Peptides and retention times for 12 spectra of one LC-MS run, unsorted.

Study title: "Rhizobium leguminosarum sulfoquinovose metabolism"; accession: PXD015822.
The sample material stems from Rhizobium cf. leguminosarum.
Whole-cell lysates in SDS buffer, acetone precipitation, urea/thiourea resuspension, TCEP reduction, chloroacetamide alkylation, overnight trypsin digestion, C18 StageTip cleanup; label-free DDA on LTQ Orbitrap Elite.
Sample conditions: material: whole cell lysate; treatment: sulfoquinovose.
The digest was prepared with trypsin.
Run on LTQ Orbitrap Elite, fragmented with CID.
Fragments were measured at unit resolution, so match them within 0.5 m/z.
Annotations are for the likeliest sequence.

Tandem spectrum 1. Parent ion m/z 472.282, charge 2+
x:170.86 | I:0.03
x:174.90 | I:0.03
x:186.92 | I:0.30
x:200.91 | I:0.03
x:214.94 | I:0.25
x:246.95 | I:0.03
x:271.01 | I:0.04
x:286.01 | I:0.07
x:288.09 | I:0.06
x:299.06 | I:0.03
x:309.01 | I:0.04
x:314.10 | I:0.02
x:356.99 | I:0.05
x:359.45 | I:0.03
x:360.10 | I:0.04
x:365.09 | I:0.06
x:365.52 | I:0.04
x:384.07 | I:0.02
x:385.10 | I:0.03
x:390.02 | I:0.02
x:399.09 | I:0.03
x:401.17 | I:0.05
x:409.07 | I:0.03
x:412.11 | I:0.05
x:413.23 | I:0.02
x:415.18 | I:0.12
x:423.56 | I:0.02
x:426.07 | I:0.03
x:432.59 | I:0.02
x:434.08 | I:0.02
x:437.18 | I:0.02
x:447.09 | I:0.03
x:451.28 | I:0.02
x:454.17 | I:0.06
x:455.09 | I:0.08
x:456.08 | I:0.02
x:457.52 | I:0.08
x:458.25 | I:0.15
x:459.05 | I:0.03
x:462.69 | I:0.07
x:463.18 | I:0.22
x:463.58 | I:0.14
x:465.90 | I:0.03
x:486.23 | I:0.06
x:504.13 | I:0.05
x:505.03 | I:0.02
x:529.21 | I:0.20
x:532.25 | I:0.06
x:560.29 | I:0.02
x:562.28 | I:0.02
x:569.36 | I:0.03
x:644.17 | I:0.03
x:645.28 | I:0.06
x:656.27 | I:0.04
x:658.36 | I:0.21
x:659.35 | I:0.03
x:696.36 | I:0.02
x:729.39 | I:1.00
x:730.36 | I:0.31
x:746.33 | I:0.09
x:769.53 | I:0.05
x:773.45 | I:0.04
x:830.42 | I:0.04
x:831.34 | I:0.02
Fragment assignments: 186.92 (a2+); 214.94 (b2+); 286.01 (b3+); 288.09 (y2+); 401.17 (y3+); 415.18 (b4+); 458.25 (y4+); 459.05 (y4+ M+1); 463.18 (prec-H2O++); 486.23 (b5+); 529.21 (y5+); 656.27 (b7+); 658.36 (y6+); 659.35 (y6+ M+1); 729.39 (y7+); 730.36 (y7+ M+1)
Putative IDs: {"TLAEAGIIR": "99%"}
tR = 39.6 min

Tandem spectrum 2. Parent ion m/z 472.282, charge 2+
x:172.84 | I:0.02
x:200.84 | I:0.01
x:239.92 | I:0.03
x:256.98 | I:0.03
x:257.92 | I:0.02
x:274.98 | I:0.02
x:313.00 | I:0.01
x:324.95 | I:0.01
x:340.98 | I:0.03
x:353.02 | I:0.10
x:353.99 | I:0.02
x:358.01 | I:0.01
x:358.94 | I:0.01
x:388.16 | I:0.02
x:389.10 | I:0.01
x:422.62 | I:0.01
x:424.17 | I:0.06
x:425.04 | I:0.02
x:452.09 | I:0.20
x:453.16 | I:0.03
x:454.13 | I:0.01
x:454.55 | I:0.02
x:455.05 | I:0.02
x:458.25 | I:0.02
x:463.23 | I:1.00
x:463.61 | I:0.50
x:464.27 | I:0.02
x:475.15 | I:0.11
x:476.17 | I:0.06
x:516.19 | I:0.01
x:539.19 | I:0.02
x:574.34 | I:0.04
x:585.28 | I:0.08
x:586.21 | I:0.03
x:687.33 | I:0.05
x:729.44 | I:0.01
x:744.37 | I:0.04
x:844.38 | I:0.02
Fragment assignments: 239.92 (b2-NH3+); 256.98 (b2+); 274.98 (y2+); 353.02 (b3-NH3+); 353.99 (b3-NH3+ M+1); 388.16 (y3+); 452.09 (b4-NH3+); 453.16 (b4-NH3+ M+1); 463.23 (prec-H2O++); 475.15 (y4+); 574.34 (y5+); 687.33 (y6+)
Putative IDs: {"QQLVSLQK": "98%"}
tR = 29.6 min

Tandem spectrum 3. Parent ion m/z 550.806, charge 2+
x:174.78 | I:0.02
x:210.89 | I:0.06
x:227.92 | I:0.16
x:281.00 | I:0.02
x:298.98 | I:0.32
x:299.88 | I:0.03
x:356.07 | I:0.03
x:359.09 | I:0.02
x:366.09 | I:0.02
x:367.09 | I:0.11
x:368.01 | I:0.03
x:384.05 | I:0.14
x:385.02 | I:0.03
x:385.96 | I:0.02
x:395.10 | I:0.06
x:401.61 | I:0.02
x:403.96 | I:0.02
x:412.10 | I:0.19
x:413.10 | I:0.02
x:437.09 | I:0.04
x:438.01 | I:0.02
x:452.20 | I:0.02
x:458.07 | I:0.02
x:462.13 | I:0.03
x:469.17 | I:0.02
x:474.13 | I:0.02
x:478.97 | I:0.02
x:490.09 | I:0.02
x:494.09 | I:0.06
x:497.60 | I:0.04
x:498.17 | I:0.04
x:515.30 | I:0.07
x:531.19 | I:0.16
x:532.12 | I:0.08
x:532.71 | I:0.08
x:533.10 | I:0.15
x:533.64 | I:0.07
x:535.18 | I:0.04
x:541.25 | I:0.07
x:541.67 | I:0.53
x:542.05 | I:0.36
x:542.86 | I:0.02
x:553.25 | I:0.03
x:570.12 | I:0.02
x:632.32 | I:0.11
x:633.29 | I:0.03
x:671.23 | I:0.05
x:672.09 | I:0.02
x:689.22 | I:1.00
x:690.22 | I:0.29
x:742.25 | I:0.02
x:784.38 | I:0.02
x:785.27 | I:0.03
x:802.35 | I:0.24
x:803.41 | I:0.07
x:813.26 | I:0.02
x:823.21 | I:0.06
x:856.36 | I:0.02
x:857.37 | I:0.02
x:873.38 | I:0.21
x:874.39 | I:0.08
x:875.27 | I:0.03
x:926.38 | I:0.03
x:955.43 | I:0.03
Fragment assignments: 227.92 (b2+); 281.00 (b3-H2O+); 298.98 (b3+); 359.09 (y3+); 384.05 (a4+); 395.10 (b4-NH3+); 412.10 (b4+); 413.10 (b4+ M+1); 452.20 (b5-NH3+); 469.17 (b5+); 474.13 (y4+); 531.19 (y5+); 541.67 (prec-H2O++); 553.25 (b6-NH3+); 632.32 (y6+); 633.29 (y6+ M+1); 671.23 (y7-H2O+); 672.09 (y7-H2O+ M+1); 689.22 (y7+); 690.22 (y7+ M+1); 742.25 (b8+); 784.38 (y8-H2O+); 802.35 (y8+); 803.41 (y8+ M+1); 813.26 (b9+); 856.36 (y9-NH3+); 873.38 (y9+); 874.39 (y9+ M+1); 926.38 (b10+)
Putative IDs: {"LNAIGTGDAIR": "99%"}
tR = 36.0 min

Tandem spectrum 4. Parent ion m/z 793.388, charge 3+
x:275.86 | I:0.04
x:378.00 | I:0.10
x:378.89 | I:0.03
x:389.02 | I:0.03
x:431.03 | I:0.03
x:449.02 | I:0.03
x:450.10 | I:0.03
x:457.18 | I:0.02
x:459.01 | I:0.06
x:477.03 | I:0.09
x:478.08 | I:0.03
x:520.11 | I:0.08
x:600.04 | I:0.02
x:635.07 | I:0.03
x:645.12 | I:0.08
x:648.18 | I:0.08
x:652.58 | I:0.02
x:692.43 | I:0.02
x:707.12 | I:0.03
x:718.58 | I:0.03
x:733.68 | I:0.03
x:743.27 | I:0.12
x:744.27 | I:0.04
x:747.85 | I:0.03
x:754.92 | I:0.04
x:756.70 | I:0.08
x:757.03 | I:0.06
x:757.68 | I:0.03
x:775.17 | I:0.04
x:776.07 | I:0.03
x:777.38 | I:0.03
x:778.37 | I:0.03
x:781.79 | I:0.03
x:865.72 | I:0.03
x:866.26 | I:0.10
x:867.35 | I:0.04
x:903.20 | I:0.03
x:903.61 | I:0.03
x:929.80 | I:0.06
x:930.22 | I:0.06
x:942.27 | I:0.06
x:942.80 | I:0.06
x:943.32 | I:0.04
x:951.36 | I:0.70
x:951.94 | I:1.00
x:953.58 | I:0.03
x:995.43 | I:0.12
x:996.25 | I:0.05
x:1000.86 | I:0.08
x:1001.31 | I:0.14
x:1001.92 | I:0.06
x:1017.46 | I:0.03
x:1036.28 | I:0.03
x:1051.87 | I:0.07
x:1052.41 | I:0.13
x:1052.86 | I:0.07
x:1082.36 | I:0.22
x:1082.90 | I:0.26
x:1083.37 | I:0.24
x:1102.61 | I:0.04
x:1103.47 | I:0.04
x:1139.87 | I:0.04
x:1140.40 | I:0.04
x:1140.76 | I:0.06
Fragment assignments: 378.00 (b3+); 378.89 (b3+ M+1); 389.02 (y3+); 477.03 (b4+); 478.08 (b4+ M+1); 520.11 (y4+); 648.18 (y5+); 756.70 (b13++); 865.72 (b15++); 866.26 (y7+); 867.35 (y7+ M+1); 929.80 (b16++); 951.94 (y16++); 995.43 (y8+ or b17++); 1001.31 (y17++); 1051.87 (b18++); 1082.90 (y18++); 1139.87 (y19++)
Putative IDs: {"VDYVPIMDHEALEAFQMLTR": "99%"}
tR = 111.7 min

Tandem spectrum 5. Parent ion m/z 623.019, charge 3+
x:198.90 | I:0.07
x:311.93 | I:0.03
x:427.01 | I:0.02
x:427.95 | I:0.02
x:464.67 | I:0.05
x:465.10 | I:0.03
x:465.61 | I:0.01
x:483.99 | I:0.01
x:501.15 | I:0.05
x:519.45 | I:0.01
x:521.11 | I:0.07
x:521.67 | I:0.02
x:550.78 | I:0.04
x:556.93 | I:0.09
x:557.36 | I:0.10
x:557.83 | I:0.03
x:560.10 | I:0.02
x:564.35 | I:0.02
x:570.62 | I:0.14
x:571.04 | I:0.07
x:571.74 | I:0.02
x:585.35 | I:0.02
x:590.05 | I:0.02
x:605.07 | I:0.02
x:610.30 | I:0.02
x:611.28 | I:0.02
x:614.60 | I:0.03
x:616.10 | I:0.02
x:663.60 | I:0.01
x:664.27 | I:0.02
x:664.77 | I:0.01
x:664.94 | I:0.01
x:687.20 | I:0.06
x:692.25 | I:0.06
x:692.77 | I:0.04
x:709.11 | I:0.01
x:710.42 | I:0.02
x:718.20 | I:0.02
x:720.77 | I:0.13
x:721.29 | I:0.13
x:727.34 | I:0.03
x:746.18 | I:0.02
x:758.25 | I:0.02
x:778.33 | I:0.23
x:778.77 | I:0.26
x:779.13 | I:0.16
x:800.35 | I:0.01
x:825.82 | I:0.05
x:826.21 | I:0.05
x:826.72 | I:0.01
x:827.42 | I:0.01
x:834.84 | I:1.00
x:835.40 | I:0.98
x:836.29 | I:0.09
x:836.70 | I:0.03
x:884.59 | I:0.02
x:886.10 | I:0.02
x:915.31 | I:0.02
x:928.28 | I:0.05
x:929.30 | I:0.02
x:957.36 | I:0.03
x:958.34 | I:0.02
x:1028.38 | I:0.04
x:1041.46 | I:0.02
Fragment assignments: 198.90 (b2+); 311.93 (b3+); 464.67 (y8++); 521.11 (y9++); 556.93 (y16+++); 570.62 (y10++); 571.04 (y5+); 692.25 (y13++); 718.20 (y6+); 720.77 (y14++); 727.34 (b8+); 778.77 (y15++); 826.21 (b9+); 834.84 (y16++); 928.28 (y8+); 929.30 (y8+ M+1)
Putative IDs: {"VVLDGGSVVLPIFHSTAR": "99%"}
tR = 80.7 min

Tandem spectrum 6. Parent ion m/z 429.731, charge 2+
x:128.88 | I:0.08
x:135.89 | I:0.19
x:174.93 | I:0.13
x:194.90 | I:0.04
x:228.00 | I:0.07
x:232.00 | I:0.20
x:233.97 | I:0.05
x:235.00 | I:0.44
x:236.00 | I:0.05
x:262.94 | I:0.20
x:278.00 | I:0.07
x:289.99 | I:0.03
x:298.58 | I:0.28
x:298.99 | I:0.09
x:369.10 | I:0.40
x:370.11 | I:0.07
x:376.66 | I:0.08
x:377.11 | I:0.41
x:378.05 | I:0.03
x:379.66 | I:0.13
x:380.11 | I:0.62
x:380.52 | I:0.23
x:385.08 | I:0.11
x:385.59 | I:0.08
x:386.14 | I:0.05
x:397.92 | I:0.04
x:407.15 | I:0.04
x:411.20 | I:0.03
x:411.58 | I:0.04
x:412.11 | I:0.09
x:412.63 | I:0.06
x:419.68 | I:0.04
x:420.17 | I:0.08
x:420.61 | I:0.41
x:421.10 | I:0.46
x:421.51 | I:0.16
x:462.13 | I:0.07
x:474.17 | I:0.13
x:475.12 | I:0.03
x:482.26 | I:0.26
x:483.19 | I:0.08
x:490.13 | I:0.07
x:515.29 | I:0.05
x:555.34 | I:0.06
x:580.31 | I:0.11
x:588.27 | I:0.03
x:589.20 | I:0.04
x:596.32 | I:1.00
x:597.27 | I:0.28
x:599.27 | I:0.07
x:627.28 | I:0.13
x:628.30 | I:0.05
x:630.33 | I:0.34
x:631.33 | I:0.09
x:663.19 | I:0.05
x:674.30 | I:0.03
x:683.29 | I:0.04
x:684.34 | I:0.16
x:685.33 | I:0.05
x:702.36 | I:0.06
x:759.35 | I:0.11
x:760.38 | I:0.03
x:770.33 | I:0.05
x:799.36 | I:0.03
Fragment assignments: 135.89 (Y immonium); 174.93 (y1+); 232.00 (y2+); 235.00 (a2+); 262.94 (b2+); 298.58 (y5++); 369.10 (y3+); 370.11 (y3+ M+1); 377.11 (b3+); 378.05 (b3+ M+1); 380.11 (y6++); 421.10 (prec-H2O++); 482.26 (y4+); 483.19 (y4+ M+1); 490.13 (b4+); 596.32 (y5+); 597.27 (y5+ M+1); 599.27 (a5+); 627.28 (b5+); 628.30 (b5+ M+1); 684.34 (b6+); 685.33 (b6+ M+1); 759.35 (y6+); 760.38 (y6+ M+1)
Putative IDs: {"VYNLHGR": "99%"}
tR = 18.6 min

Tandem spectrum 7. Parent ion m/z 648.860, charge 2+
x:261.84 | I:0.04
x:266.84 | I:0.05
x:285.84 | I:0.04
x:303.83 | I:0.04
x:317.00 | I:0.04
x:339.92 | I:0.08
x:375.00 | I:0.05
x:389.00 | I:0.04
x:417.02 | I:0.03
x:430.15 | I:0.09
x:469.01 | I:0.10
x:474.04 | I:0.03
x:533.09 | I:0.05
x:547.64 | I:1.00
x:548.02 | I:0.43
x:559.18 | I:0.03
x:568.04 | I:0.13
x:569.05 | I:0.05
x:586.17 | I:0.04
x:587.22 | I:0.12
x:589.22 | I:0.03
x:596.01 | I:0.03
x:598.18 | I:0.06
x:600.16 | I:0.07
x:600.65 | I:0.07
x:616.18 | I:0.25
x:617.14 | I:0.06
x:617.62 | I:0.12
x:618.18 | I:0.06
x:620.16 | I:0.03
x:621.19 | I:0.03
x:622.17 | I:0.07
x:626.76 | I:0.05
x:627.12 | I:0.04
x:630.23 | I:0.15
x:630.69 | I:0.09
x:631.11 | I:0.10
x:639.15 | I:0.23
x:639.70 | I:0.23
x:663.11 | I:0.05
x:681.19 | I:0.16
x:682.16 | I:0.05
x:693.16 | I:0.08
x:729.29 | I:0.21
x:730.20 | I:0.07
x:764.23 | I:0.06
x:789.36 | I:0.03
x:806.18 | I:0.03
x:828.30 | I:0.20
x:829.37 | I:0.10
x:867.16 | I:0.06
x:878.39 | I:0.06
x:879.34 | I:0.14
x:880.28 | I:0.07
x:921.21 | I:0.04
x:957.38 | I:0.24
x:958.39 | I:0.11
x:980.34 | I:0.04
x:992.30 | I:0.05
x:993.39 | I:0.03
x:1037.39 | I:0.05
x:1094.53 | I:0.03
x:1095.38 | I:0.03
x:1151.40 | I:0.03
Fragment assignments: 317.00 (y3+); 339.92 (b3+); 430.15 (y4+); 469.01 (b4+); 547.64 (y10++); 559.18 (y5+); 568.04 (b5+); 569.05 (b5+ M+1); 616.18 (y6+); 617.14 (y6+ M+1); 639.70 (prec-H2O++); 663.11 (b6-H2O+); 681.19 (b6+); 682.16 (b6+ M+1); 729.29 (y7+); 730.20 (y7+ M+1); 828.30 (y8+); 829.37 (y8+ M+1); 867.16 (b8+); 957.38 (y9+); 958.39 (y9+ M+1); 980.34 (b9+); 1037.39 (b10+); 1094.53 (y10+); 1095.38 (y10+ M+1)
Putative IDs: {"TTHEVLGELGIK": "99%"}
tR = 46.7 min

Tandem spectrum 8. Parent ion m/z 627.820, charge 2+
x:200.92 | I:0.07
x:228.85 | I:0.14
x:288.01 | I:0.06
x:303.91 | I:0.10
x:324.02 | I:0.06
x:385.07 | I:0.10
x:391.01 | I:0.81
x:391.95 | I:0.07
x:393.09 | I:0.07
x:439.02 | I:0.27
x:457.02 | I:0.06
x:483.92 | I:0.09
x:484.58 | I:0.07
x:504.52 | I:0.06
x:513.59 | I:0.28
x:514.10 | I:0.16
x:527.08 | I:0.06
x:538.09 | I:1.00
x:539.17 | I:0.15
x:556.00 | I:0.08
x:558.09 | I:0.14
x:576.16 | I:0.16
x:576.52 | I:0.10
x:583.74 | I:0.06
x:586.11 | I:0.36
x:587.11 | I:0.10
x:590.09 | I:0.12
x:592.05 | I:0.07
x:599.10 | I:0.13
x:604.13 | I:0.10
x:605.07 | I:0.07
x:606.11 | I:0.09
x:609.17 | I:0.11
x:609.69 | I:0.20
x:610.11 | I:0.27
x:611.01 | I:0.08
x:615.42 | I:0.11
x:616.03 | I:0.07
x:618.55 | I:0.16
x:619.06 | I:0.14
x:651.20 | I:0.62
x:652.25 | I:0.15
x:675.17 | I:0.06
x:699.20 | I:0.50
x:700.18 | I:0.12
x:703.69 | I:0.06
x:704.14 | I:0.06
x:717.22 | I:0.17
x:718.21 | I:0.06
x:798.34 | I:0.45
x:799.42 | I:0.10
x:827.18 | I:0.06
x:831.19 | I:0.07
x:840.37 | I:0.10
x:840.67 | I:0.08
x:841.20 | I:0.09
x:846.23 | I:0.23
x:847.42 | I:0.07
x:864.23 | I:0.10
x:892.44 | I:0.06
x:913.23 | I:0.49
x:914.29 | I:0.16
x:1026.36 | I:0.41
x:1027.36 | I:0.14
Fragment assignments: 200.92 (a2+); 228.85 (b2+); 303.91 (y2+); 324.02 (b3-H2O+); 391.01 (y3+); 391.95 (y3+ M+1); 439.02 (b4-H2O+); 513.59 (y8++); 538.09 (y4+); 539.17 (y4+ M+1); 576.16 (a5+); 586.11 (b5-H2O+); 587.11 (b5-H2O+ M+1); 604.13 (b5+); 618.55 (prec-H2O++); 651.20 (y5+); 652.25 (y5+ M+1); 699.20 (b6-H2O+); 700.18 (b6-H2O+ M+1); 717.22 (b6+); 718.21 (b6+ M+1); 798.34 (y6+); 799.42 (y6+ M+1); 846.23 (b7-H2O+); 847.42 (b7-H2O+ M+1); 864.23 (b7+); 913.23 (y7+); 914.29 (y7+ M+1); 1026.36 (y8+); 1027.36 (y8+ M+1)
Putative IDs: {"EVLDFLFSER": "99%"}
tR = 97.1 min

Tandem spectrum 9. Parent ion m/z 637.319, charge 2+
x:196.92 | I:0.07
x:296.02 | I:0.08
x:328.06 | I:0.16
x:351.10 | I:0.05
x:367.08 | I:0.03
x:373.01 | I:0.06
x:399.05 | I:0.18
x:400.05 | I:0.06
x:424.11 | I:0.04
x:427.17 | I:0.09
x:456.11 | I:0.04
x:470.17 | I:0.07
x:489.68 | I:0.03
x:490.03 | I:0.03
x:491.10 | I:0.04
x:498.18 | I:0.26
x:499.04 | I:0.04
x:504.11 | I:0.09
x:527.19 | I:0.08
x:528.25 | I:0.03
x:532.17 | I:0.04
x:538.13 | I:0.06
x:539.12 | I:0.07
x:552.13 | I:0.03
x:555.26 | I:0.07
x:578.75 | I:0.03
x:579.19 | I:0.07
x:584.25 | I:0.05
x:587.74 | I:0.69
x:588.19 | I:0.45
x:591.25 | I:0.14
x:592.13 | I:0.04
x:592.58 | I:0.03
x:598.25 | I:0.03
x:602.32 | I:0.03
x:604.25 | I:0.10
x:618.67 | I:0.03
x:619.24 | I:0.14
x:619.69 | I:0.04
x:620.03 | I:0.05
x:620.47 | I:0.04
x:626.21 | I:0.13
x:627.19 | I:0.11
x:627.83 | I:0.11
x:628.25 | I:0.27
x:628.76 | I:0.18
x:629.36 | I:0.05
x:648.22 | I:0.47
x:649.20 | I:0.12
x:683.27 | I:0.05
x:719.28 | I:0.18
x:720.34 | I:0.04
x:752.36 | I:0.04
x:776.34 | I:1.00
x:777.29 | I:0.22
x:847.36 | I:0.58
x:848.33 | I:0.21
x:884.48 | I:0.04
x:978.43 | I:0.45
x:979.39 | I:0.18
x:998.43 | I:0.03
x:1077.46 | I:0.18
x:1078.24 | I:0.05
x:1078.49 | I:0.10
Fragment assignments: 296.02 (b3+); 424.11 (y9++); 427.17 (b4+); 470.17 (a5+); 489.68 (y10++); 498.18 (b5+); 499.04 (b5+ M+1); 504.11 (y4+); 555.26 (b6+); 587.74 (y12++); 591.25 (y5+); 592.13 (y5+ M+1); 598.25 (a7+); 626.21 (b7+); 628.25 (prec-H2O++); 648.22 (y6+); 649.20 (y6+ M+1); 683.27 (b8+); 719.28 (y7+); 720.34 (y7+ M+1); 752.36 (b9-H2O+); 776.34 (y8+); 777.29 (y8+ M+1); 847.36 (y9+); 848.33 (y9+ M+1); 884.48 (b10+); 978.43 (y10+); 979.39 (y10+ M+1); 998.43 (b11+); 1077.46 (y11+)
Putative IDs: {"VPVMAGAGSNNTR": "99%"}
tR = 24.0 min

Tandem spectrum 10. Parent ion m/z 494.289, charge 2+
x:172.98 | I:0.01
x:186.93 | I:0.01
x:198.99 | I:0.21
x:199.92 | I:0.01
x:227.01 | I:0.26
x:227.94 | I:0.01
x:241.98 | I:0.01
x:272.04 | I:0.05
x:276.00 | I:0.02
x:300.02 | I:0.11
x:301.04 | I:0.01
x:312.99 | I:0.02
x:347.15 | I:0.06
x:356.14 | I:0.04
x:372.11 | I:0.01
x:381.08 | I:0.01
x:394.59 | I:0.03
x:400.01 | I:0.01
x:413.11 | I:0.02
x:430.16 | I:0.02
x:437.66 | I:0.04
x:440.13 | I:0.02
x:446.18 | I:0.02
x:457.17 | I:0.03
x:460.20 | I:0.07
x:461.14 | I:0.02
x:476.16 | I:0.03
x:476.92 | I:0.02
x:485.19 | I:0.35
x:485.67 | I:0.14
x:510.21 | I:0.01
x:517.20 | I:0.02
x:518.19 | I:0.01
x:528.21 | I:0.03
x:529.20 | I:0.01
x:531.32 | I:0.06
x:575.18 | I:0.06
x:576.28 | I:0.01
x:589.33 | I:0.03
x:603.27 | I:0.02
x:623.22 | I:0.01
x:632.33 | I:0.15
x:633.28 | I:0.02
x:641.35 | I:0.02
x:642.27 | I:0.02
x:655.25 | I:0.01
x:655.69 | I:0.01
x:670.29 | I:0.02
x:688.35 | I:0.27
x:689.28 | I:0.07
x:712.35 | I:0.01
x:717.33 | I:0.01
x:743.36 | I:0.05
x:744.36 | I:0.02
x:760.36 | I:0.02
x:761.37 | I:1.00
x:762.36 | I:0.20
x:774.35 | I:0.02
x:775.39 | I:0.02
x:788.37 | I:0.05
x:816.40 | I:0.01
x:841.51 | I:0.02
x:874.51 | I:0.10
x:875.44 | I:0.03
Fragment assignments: 198.99 (a2+); 227.01 (b2+); 276.00 (y2+); 347.15 (y3+); 356.14 (b3+); 437.66 (y8++); 457.17 (b4+); 460.20 (y4+); 461.14 (y4+ M+1); 485.19 (prec-H2O++); 528.21 (b5+); 529.20 (b5+ M+1); 531.32 (y5+); 632.33 (y6+); 633.28 (y6+ M+1); 743.36 (y7-H2O+); 761.37 (y7+); 762.36 (y7+ M+1); 874.51 (y8+); 875.44 (y8+ M+1)
Putative IDs: {"ILETAIAEK": "99%"}
tR = 34.0 min

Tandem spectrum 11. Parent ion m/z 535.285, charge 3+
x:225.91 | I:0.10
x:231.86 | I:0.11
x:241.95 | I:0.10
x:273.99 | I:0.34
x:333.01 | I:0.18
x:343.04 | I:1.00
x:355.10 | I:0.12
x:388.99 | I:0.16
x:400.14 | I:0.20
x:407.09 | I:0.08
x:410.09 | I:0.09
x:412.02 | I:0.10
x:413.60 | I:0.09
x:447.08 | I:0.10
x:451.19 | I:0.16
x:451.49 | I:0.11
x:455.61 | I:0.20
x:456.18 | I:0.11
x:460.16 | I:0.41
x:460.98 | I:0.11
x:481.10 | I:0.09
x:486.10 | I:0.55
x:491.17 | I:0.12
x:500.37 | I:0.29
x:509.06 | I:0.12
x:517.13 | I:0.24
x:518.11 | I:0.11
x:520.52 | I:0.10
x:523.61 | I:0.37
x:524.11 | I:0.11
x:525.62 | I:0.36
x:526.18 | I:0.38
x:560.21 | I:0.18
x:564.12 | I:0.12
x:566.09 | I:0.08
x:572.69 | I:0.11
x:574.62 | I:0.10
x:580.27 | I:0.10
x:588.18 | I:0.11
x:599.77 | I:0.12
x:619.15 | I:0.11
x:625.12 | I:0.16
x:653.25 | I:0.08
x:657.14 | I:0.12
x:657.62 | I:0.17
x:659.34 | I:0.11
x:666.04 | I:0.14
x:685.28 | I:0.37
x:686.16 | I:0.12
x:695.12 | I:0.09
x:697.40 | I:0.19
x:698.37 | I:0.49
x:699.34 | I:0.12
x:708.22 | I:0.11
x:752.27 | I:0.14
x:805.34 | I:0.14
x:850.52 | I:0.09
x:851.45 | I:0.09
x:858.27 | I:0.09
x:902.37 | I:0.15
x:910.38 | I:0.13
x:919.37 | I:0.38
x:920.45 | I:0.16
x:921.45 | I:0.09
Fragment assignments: 273.99 (y2+); 343.04 (y6++); 355.10 (b3+); 388.99 (y3+); 400.14 (y7++); 456.18 (b4+); 460.16 (y4+); 460.98 (y4+ M+1); 572.69 (b10++); 574.62 (y10++); 588.18 (y5+); 625.12 (y11++); 685.28 (y6+); 686.16 (y6+ M+1); 805.34 (b7+); 919.37 (b8+); 920.45 (b8+ M+1)
Putative IDs: {"KIITYGENPQADVR": "99%"}
tR = 31.4 min

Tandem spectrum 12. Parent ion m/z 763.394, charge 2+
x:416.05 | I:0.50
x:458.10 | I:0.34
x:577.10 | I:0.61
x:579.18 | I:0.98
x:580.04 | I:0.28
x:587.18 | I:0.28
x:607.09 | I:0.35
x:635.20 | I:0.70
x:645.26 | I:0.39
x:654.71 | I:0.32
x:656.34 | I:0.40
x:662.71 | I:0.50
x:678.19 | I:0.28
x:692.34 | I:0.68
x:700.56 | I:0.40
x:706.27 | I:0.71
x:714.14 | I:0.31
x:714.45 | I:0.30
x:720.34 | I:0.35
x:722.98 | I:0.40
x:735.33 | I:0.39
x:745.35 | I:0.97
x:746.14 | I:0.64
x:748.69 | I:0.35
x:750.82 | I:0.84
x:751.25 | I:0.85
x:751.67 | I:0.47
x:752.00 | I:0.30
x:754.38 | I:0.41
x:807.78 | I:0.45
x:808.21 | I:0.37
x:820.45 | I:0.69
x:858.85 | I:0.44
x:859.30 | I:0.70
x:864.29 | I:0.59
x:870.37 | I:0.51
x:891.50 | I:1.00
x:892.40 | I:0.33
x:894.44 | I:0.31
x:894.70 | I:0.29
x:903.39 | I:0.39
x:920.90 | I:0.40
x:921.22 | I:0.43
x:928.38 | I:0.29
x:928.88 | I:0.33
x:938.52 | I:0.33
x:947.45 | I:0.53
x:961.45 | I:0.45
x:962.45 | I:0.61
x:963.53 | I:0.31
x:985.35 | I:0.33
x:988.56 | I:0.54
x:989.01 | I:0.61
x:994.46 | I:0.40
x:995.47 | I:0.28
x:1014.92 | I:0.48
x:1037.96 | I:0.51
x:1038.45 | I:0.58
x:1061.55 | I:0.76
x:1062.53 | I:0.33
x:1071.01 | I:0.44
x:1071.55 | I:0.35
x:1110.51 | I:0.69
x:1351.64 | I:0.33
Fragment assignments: 579.18 (y4+); 580.04 (y4+ M+1); 635.20 (b6+); 678.19 (a7+); 692.34 (y5+); 706.27 (b7+); 754.38 (prec-H2O++); 820.45 (y6+); 891.50 (y7+); 892.40 (y7+ M+1); 947.45 (b9+); 1061.55 (y9+); 1062.53 (y9+ M+1); 1110.51 (b10+); 1351.64 (b12+)
Putative IDs: {"ADMFGLAQLYQLR": "99%"}
tR = 100.5 min